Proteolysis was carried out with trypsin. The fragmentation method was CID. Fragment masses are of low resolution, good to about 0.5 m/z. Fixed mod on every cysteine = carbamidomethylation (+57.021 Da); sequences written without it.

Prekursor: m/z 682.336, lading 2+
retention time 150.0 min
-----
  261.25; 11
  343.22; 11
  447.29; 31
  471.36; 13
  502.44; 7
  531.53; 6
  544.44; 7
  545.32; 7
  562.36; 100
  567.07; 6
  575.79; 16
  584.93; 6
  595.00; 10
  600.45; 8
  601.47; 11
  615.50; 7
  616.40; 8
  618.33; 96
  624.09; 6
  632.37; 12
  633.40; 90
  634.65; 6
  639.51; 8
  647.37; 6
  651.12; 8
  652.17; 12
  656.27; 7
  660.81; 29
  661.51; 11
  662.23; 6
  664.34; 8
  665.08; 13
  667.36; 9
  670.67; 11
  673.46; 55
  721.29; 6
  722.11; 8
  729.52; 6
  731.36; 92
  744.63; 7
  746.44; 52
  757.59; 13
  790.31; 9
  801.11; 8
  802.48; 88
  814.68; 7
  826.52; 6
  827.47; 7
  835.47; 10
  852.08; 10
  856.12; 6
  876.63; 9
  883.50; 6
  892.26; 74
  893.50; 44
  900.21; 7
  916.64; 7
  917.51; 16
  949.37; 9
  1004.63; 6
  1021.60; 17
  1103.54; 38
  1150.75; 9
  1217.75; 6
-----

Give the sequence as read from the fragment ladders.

The uncharged mass of the precursor at m/z 682.336 (2+) is 1362.657 Da.

Take water plus a proton (19.018) as the start and read the y series from the C-terminus:
y2 261.25: +242.23 = a gap (could be E + L/I, or K/Q + N, in either order)
y3 447.29: +186.04 = W
y4 562.36: +115.07 = D
y5 633.40: +71.04 = A
y6 746.44: +113.04 = L/I
y7 893.50: +147.06 = F
y8 1021.60: +128.10 = K/Q
y9 1150.75: +129.15 = E
From the final y ion to the full peptide (MH+): 212.91 = a gap (could be G + R, or N + V, in either order)

The b series is read from the N-terminus and starts from a proton (1.007):
b(n) 343.22: +342.21 = a gap (could be R + W, in either order)
b(n) 471.36: +128.14 = K/Q
b(n) 618.33: +146.97 = F
b(n) 731.36: +113.03 = L/I
b(n) 802.48: +71.12 = A
b(n) 917.51: +115.03 = D
b(n) 1103.54: +186.03 = W
b(n) 1217.75: +114.21 = N
The whole peptide (MH+ - H2O) lies 127.90 above the last b ion, matching K/Q

Combined: <gap 212.91>E(K/Q)FLADWN(K/Q). These steps give only the mass of each gap. Read L as L or I.

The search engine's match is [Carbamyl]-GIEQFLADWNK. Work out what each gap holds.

[Carbamyl]-GI accounts for the 212.91 gap (calc. 213.111).
The peptide's calculated mass is 1362.657 Da.

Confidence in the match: 90%
Annotation:
  261.25 y2
  447.29 y3
  562.36 y4
  633.40 y5
  746.44 y6
  893.50 y7
  1021.60 y8
  1150.75 y9
  575.79 y9²⁺
  632.37 y10²⁺
  343.22 b3
  471.36 b4
  618.33 b5
  731.36 b6
  802.48 b7
  917.51 b8
  1103.54 b9
  1217.75 b10
  544.44 y4-H2O
  545.32 y4-NH3
  615.50 y5-H2O
  616.40 y5-NH3
  729.52 y6-NH3
  1004.63 y8-NH3
  502.44 y8-H2O²⁺
  673.46 p-H2O²⁺